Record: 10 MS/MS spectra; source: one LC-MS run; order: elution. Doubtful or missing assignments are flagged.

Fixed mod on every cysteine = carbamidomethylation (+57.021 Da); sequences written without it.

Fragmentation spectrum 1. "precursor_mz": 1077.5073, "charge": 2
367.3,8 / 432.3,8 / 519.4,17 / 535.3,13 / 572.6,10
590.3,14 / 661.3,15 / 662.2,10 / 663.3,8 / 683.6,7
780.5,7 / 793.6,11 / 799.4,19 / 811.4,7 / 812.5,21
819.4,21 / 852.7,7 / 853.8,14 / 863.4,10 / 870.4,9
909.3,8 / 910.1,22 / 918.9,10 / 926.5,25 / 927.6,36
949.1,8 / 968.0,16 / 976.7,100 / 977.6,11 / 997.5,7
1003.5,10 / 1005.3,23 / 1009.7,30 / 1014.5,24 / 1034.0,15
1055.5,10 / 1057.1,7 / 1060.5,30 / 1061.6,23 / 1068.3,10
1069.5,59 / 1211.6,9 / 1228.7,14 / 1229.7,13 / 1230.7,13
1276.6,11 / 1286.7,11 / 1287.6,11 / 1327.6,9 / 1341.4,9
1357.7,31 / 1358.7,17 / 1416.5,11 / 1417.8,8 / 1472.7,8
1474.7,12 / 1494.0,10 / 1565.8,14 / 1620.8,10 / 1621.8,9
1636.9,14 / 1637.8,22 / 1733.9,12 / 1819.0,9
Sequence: HGVQLFEDCAQAHAASIN[Deamidated]GK
Estimated confidence: fairly confident
Precursor mass error: +1.9 ppm; Explained intensity: 18%; Cleavages seen: 9 of 19; Order taken from the database: H1-L5, C9-A10, Q11-H13, I17-K20
Peak labels: y4 432.3; y5 519.4; b5 535.3; y6 590.3; y7 661.3; y8-H2O 780.5; b7-H2O 793.6; b7 811.4; b8-NH3 909.3; b8 926.5; y10 997.5; y12-NH3 1211.6; y12 1228.7; y12 13C 1229.7; y14 1472.7; b17-NH3 1819.0

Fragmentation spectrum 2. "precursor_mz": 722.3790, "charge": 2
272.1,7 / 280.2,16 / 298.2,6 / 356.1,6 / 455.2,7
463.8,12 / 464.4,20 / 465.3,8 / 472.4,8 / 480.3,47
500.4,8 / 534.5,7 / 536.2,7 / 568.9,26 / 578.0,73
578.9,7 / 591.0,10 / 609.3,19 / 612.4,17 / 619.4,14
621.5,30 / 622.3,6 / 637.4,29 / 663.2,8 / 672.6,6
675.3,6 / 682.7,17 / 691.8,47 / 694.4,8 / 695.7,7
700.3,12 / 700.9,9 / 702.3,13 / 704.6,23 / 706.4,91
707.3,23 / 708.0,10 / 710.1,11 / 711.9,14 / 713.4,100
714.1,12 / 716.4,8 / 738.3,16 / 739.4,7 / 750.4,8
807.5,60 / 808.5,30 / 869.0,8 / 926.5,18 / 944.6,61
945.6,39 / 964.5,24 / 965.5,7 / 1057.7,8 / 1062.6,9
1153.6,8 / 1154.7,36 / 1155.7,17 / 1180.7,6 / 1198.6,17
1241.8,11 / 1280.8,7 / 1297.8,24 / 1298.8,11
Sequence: TTSPIHTPESFVK
Estimated confidence: confident
Precursor mass error: +2.0 ppm; Explained intensity: 67%; Cleavages seen: 10 of 12; Order taken from the database: S10-F11
Peak labels: b3-H2O 272.1; a5 472.4; y4 480.3; b5 500.4; y10²⁺ 578.0; y5 609.3; b6-H2O 619.4; y11²⁺ 621.5; b6 637.4; y6 706.4; y6 13C 707.3; parent-H2O²⁺ 713.4; b7 738.3; b7 13C 739.4; y7 807.5; y7 13C 808.5; y8-H2O 926.5; y8 944.6; y8 13C 945.6; b9 964.5; b9 13C 965.5; y9 1057.7; y10 1154.7; y10 13C 1155.7; b11-H2O 1180.7; b11 1198.6; y11 1241.8; b12 1297.8; b12 13C 1298.8

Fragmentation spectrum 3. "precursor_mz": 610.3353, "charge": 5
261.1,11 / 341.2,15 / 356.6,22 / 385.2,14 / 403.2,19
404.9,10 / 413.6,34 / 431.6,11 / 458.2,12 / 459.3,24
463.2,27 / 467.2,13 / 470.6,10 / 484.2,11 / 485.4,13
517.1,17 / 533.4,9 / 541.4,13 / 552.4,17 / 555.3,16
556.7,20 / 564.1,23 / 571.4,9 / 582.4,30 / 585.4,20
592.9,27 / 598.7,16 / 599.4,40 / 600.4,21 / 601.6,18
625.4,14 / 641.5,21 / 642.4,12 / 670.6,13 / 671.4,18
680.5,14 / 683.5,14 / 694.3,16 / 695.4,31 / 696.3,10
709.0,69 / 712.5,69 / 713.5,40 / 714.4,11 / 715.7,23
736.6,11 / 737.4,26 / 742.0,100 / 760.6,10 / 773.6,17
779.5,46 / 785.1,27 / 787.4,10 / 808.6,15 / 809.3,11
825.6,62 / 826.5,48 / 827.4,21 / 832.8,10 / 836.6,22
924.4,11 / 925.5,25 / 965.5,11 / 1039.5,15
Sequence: LGASGVN[Deamidated]LLVNSGTVAGQSVDHLHVHVIPR
Estimated confidence: leaning
Other candidates: LGASGVNLLVN[Deamidated]SGTVAGQSVDHLHVHVIPR [doubtful]
Peak labels (best match): y3 385.2; b6-H2O or y4-NH3 467.2; y4 484.2; b6 485.4; b7-H2O 582.4; b8-H2O 695.4; b8-H2O 13C 696.3; y22³⁺ 779.5; b10 925.5; b11 or b22²⁺ 1039.5

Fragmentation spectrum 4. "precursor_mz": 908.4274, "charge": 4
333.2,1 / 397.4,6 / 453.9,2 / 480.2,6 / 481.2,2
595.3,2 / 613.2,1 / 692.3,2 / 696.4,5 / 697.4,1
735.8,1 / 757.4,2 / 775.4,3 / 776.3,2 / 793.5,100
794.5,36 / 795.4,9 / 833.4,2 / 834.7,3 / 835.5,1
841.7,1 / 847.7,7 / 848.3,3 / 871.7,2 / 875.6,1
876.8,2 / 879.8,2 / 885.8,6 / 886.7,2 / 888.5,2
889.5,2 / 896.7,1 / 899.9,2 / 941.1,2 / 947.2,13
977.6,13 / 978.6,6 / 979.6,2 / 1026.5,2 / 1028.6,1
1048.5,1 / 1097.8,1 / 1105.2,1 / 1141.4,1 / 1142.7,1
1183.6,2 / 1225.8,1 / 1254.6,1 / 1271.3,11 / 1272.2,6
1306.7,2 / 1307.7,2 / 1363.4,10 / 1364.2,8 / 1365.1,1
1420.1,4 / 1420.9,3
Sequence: TCVEAMGATQGHTQ[Deamidated]SLHTNSLDEAIALPTDFSAR
Estimated confidence: doubtful
Other candidates: TCVEAMGATQGHTQSLHTN[Deamidated]SLDEAIALPTDFSAR [doubtful]; TCVEAMGATQ[Deamidated]GHTQSLHTNSLDEAIALPTDFSAR [doubtful]; TCVEAMGATQGHTQSLHTNSLDEAIALPTDFSAR via the M+1 peak [doubtful]
Peak labels (best match): y7²⁺ 397.4; y4 480.2; y4 13C 481.2; y6 696.4; y6 13C 697.4; y7-H2O 775.4; y7 793.5; y7 13C 794.5; b25³⁺ 885.8; y8-NH3 889.5; b27³⁺ or b18-H2O²⁺ 947.2; y9 977.6; y9 13C 978.6; b24²⁺ 1271.3; b26²⁺ 1363.4; b27²⁺ 1420.1

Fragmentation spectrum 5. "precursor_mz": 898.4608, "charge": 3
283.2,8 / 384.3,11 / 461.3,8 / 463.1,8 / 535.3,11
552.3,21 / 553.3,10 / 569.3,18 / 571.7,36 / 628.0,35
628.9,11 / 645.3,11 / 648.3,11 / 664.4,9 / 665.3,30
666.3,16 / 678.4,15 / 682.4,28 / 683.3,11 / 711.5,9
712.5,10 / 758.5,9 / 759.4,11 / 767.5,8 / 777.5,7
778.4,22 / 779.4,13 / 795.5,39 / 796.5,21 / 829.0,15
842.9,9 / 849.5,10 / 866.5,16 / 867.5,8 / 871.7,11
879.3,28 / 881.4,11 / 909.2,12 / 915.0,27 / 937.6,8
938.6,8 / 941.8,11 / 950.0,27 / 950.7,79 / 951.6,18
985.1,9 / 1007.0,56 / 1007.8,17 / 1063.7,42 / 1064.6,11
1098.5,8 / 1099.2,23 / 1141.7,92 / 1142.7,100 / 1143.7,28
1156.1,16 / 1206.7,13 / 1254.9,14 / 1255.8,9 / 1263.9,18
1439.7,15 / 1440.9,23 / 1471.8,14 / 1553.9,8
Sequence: PANTNALIAATNATDIPNDHFAALTR
Estimated confidence: fairly confident
Precursor mass error: +1.4 ppm; Explained intensity: 46%; Cleavages seen: 11 of 25; Order taken from the database: P1-N3, T11-D15, P17-H20, F21-R26
Peak labels: b3 283.2; b4 384.3; b6-NH3 552.3; b6-NH3 13C 553.3; b6 569.3; y10²⁺ 571.7; y11²⁺ 628.0; b7-H2O 664.4; y6 678.4; b7 682.4; b7 13C 683.3; b15-H2O²⁺ 711.5; a8 767.5; b8-NH3 778.4; b8-NH3 13C 779.4; b8 795.5; b8 13C 796.5; b9-NH3 849.5; b9 866.5; b9 13C 867.5; y16²⁺ 879.3; b10 937.6; y18²⁺ 950.0; y19²⁺ 1007.0; y21²⁺ 1098.5; y10 1141.7; b15 1439.7

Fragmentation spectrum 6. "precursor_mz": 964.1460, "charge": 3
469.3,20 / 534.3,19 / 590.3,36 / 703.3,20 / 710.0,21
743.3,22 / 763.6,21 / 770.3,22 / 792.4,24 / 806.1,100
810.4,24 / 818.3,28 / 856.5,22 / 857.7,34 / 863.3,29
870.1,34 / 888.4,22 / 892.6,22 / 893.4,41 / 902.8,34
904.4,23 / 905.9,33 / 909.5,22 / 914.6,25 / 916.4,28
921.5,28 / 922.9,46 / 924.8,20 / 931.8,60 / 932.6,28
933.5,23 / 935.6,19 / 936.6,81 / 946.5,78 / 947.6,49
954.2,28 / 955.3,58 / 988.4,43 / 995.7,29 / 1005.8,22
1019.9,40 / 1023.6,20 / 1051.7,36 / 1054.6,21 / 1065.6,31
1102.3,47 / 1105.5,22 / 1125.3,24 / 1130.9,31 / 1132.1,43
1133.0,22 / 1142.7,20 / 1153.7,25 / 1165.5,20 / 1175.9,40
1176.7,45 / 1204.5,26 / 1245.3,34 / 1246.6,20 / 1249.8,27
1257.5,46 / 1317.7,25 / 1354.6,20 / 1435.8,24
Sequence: FSAAYTFQYSIRPNTPAGVMTDQVPK via the M+1 peak
Estimated confidence: leaning
Other candidates: FSAAYTFQYSIRPN[Deamidated]TPAGVMTDQVPK [doubtful]
Peak labels (best match): b7-H2O 770.3; y15²⁺ 806.1; y7 818.3; y17²⁺ 905.9; b8 916.4; b16²⁺ 922.9; y19²⁺ 1051.7; b20²⁺ 1102.3; y20²⁺ 1125.3; y11 1142.7; y21²⁺ 1175.9; y22²⁺ 1257.5; b12 1435.8

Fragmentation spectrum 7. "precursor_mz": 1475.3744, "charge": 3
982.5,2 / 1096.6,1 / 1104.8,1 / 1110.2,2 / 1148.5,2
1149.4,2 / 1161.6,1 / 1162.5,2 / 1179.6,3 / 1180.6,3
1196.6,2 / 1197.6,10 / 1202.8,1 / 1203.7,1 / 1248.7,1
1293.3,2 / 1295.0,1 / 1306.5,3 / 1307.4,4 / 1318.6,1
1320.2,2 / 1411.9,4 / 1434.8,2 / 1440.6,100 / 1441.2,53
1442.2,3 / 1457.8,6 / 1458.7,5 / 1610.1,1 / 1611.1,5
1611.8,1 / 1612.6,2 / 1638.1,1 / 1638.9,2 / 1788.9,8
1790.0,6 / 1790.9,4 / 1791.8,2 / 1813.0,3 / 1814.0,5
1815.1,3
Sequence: RAAEGMPIIAECAGLLYLCRHLDGHDMASVLPLDGAMN[Deamidated]QR via the M+1 peak
Estimated confidence: doubtful
Other candidates: EVAERYPQLANGIEVTEDVFESSANIAFEEAENRMHSIK via the M+1 peak [doubtful]; RAAEGMPIIAECAGLLYLCRHLDGHDMASVLPLDGAMNQ[Deamidated]R via the M+1 peak [doubtful]; RAAEGMPIIAECAGLLYLCRHLDGHDMASVLPLDGAMNQR via the M+2 peak [doubtful]
Peak labels (best match): y11-NH3 1197.6; b23²⁺ 1306.5; a17 1788.9; y17 1813.0

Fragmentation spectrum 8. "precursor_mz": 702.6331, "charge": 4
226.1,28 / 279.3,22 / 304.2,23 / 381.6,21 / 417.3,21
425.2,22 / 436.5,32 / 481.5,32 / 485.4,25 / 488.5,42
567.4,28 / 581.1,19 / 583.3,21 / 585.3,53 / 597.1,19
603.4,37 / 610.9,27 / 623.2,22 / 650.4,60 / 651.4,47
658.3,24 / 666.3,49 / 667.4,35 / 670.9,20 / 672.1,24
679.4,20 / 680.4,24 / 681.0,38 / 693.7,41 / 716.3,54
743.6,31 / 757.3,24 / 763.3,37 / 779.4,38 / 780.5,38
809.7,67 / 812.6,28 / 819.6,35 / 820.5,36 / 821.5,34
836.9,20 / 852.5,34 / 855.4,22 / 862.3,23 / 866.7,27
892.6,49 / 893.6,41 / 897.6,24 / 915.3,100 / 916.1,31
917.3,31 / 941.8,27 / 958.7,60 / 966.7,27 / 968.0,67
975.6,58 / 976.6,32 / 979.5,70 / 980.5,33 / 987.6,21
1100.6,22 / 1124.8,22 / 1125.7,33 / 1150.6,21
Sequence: PKPLTELISPDWAAALEPVEPQIHR
Estimated confidence: confident
Precursor mass error: +0.5 ppm; Explained intensity: 33%; Cleavages seen: 9 of 24; Order taken from the database: P1-K2, P3-E6, D11-L16, P18-E20, P21-Q22, I23-R25
Peak labels: b2 226.1; y3 425.2; y8²⁺ 488.5; y5 650.4; b6 666.3; y12²⁺ or b12-H2O²⁺ 680.4; y6 or b7 779.4; b16²⁺ 852.5; y15²⁺ 866.7; b8 892.6; y16²⁺ 915.3; y17²⁺ 958.7; y8 975.6; y8 13C 976.6; b9 979.5; b9 13C 980.5

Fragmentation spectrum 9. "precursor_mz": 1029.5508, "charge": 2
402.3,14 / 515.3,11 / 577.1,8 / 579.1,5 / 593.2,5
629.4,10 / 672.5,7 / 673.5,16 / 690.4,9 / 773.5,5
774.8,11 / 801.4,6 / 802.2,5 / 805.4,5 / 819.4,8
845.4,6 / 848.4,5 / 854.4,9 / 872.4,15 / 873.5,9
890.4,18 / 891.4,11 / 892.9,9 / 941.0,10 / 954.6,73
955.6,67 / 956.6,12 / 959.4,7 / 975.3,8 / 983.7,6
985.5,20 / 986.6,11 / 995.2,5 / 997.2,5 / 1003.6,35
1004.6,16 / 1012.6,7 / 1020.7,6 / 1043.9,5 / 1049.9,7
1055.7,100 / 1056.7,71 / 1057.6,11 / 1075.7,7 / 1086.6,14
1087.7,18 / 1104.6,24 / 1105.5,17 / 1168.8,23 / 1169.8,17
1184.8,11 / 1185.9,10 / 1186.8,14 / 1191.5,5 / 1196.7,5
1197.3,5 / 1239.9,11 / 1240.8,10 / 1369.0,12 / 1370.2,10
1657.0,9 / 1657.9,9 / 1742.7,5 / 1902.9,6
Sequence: MTTQDIEAITPQTLINIR
Estimated confidence: fairly confident
Precursor mass error: +2.1 ppm; Explained intensity: 65%; Cleavages seen: 7 of 17; Order taken from the database: M1-I6, P11-L14, N16-R18
Peak labels: y3 402.3; y4 515.3; b6-H2O 672.5; b6-NH3 673.5; b6 690.4; b7-H2O 801.4; b7 819.4; b8-H2O 872.4; b8 890.4; b8 13C 891.4; y8 954.6; b9-H2O 985.5; b9-H2O 13C 986.6; b9 1003.6; b9 13C 1004.6; parent-H2O²⁺ 1020.7; y9 1055.7; y9 13C 1056.7; b10-H2O 1086.6; b10 1104.6; b10 13C 1105.5; y10 1168.8; y10 13C 1169.8; y11 1239.9; y11 13C 1240.8; y12 1369.0; y12 13C 1370.2; b15 1657.0; b15 13C 1657.9

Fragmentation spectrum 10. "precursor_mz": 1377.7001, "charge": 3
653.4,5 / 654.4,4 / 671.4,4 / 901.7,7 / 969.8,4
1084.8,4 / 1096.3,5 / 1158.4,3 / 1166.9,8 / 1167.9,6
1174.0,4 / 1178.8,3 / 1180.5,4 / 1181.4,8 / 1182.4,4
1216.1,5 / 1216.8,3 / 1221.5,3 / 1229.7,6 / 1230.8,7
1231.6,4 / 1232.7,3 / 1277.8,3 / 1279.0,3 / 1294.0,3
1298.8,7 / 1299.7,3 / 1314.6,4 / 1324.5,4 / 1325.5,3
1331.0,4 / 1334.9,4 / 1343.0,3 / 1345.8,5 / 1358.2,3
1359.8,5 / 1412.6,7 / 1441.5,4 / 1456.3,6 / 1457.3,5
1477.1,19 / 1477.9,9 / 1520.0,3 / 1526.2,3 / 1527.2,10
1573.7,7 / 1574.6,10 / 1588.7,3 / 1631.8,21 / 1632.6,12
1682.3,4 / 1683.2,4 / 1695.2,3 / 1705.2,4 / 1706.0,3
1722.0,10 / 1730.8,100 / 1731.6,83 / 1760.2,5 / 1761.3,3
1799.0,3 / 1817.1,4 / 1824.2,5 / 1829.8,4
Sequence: LGLNSWPTPIVPVAVGDETASVQ[Deamidated]AAHELGEQGWFVPAMR
Estimated confidence: tentative
Other candidates: LGLNSWPTPIVPVAVGDETASVQAAHELGEQ[Deamidated]GWFVPAMR [doubtful]
Peak labels (best match): b6-H2O 653.4; b6 671.4; b11 1178.8; y24²⁺ 1294.0; b29²⁺ 1456.3; y28²⁺ 1477.1; y29²⁺ 1527.2; y30-H2O²⁺ or y30-NH3²⁺ 1574.6; y31²⁺ 1631.8; y32²⁺ 1682.3; y33-H2O²⁺ 1722.0; y33²⁺ 1730.8; y16 1799.0

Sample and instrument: This one is from Cutibacterium granulosum DSM 20700. Enzymatic digestion was performed using trypsin. Mass spectrometer Orbitrap Fusion Lumos, fragmentation CID. Fragments were measured at unit resolution, so match them within 0.5 m/z.